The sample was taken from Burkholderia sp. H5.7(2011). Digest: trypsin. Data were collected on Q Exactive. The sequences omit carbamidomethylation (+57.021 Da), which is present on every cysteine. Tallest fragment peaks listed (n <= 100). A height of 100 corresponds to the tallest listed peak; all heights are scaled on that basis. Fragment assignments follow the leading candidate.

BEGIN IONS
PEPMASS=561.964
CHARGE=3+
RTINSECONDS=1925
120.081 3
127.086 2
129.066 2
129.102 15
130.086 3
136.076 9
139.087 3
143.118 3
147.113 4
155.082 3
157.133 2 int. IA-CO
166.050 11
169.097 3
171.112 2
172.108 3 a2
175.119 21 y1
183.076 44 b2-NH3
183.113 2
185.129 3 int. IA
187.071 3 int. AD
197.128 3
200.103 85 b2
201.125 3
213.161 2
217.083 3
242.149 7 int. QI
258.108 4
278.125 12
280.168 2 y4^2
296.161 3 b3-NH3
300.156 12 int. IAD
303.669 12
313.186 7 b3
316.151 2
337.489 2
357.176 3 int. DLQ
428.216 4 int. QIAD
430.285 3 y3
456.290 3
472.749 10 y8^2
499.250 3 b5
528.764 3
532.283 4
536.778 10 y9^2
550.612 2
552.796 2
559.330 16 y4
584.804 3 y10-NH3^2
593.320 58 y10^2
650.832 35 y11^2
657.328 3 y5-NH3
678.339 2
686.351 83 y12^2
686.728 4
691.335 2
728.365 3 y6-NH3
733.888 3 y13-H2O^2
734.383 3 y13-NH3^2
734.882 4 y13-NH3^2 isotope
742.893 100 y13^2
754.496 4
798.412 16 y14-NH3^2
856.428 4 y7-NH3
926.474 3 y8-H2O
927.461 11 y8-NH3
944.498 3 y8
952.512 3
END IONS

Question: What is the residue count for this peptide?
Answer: Residue count: 15.

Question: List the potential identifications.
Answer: AQIADLQAQADEVRR
P(correct): 99%
Close rivals: n/a

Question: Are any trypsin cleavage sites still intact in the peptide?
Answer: Cleavage did not occur after R14; the total is 1.

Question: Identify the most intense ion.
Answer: The identity of the m/z 742.893 peak is y13^2: the last 13 residues (IADLQAQADEVRR), charge 2+.

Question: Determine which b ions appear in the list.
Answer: b2, b3 and b5.

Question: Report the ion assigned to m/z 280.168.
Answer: The ion at m/z 280.168 is y4^2, corresponding to the last 4 residues (EVRR), charge 2+.